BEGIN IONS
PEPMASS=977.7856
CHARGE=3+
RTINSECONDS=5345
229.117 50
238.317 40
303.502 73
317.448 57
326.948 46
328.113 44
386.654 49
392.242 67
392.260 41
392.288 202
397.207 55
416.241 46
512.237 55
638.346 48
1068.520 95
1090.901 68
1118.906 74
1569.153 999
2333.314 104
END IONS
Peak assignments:
| m/z | ion |
|---|---|
| 397.21 | y3 +SYK |
| 1068.52 | y9 |
| 328.11 | b3 +DPD |
| 512.24 | b5 +IA |
Candidates:
1. DPDIAEVYFPGWGETWSIENLDSYK 60%

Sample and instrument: The sample was sourced from Schistosoma mansoni. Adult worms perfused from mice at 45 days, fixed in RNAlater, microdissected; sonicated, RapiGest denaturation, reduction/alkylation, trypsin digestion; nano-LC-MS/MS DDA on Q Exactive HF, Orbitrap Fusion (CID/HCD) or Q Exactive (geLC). Experimental condition: material: esophageal fragment; time: adult, 45 days after mouse infection. Cleaved with trypsin.